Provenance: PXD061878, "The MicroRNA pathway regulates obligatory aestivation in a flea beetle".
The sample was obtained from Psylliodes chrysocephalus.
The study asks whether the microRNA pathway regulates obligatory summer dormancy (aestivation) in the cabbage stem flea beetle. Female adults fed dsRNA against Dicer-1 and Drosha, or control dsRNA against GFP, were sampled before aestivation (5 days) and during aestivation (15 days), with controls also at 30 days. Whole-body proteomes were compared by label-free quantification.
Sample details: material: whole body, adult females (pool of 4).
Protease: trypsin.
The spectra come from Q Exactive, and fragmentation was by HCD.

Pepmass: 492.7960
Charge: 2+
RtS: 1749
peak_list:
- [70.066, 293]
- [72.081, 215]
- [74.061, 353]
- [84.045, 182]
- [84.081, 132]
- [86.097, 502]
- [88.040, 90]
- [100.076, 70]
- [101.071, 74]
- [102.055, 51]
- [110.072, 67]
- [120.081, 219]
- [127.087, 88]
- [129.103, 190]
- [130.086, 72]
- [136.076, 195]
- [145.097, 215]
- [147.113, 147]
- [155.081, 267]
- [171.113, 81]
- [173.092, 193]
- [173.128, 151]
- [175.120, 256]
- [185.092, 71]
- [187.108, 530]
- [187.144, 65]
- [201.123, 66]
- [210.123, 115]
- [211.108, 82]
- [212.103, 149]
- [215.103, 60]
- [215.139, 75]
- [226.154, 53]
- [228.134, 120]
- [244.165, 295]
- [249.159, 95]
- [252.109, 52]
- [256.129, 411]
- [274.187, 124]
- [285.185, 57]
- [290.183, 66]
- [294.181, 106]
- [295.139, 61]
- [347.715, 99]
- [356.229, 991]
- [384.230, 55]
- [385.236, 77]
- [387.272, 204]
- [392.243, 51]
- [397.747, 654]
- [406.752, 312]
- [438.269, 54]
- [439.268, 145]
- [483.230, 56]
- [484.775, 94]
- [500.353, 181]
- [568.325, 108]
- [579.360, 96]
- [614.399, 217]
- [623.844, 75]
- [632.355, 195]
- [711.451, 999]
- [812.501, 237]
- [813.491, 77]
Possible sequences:
1. ATTPNLLVR (0.99)
Mods: none; Molecular formula: C43H77N13O13; Error: +1.1 ppm; Bond coverage: 7 of 8; Protein: Cytochrome P450 (PSYICH_LOCUS11538, A0A9P0GI74); Measured neutral mass: 983.577 Da; Order not fixed by the main ion series: A1-T2
Labelled peaks:
711.451 → y6
356.229 → y6++
397.747 → y7-H2O++
86.097 → immonium L/I
256.129 → b3-H2O
74.061 → immonium T
406.752 → y7++
70.066 → immonium P
155.081 → b2-H2O
175.120 → y1
812.501 → y7
614.399 → y5
72.081 → immonium V
145.097 → a2
387.272 → y3
173.092 → b2
500.353 → y4
212.103 → int(PN)
274.187 → y2
228.134 → int(NL)
347.715 → y6-NH3++
438.269 → int(PNLL)